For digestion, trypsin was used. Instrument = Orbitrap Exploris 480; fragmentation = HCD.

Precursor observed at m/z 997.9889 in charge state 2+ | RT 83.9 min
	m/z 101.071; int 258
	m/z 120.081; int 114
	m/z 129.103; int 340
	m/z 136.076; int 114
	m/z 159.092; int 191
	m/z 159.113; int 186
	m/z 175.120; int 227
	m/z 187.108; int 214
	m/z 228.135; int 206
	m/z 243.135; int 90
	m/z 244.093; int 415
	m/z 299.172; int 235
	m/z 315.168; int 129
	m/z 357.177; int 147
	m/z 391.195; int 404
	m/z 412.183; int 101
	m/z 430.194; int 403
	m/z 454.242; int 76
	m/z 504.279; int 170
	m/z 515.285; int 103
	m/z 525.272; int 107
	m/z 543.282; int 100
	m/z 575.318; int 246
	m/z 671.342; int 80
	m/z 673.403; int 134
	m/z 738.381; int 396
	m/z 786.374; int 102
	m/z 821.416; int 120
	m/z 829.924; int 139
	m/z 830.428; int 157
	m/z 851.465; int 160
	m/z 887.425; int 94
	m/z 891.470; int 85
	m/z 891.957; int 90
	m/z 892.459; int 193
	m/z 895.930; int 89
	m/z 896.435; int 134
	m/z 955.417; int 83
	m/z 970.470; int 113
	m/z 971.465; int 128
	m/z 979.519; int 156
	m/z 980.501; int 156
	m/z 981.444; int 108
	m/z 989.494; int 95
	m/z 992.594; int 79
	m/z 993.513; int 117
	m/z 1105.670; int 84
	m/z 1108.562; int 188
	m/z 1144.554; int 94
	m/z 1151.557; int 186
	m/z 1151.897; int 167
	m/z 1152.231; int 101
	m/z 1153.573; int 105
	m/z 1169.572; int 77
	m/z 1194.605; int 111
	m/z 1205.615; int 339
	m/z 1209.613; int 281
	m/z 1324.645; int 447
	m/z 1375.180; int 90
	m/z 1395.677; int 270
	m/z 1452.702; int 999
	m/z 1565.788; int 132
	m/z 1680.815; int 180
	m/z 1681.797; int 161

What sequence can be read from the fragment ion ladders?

Precursor m/z 997.9889, charge 2+, neutral mass 1993.963 Da.

y series, C-terminal end first, starting from the mass of water plus a proton (19.018):
y1 175.120: +156.102 = R
y3 391.195: +216.075 = a gap consistent with D + T, or E + S
y4 504.279: +113.084 = L/I
y5 575.318: +71.039 = A
y6 738.381: +163.063 = Y
y7 851.465: +113.084 = L/I
y8 979.519: +128.054 = Q
y9 1108.562: +129.043 = E
y10 1209.613: +101.051 = T
y11 1324.645: +115.032 = D
y12 1395.677: +71.032 = A
y13 1452.702: +57.025 = G
y14 1565.788: +113.086 = L/I
y15 1680.815: +115.027 = D
What remains between the final y ion and the whole peptide (MH+)? 314.16 = a gap consistent with K + W, or Q + W

b series, reading in from the N-terminus, initial value a proton (1.007):
b2 187.108: +186.101 = a gap consistent with S + V
b3 315.168: +128.060 = Q
b4 430.194: +115.026 = D
b5 543.282: +113.088 = L/I
b ion 671.342: +128.060 = a gap consistent with Q, or A + G
b ion 786.374: +115.032 = D

These singly charged ions give only part of the sequence: [186.101]QDLGADTEQLYAL[216.075]R. I and L are not distinguished.

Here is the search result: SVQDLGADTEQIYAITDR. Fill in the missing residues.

Gap 186.101 -> SV (186.100)
Gap 216.075 -> TD (216.075)
The peptide's calculated mass is 1993.959 Da.

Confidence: 0.99
Fragment ions: 1452.702: y13+, 1324.645: y11+, 244.093: internal QD, 391.195: y3+, 430.194: b4+, 738.381: y6+, 1209.613: y10+, 1395.677: y12+, 101.071: immonium Q, 575.318: y5+, 175.120: y1+, 187.108: b2+, 228.135: internal VQ, 1108.562: y9+, 159.113: a2+, 1680.815: y15+, 504.279: y4+, 851.465: y7+, 979.519: y8+, 357.177: internal QDL, 896.435: y16-NH3++, 1565.788: y14+, 315.168: b3+, 136.076: immonium Y, 525.272: b5-H2O+, 515.285: a5+, 786.374: b8+, 412.183: b4-H2O+, 543.282: b5+, 895.930: y16-H2O++, 671.342: b7+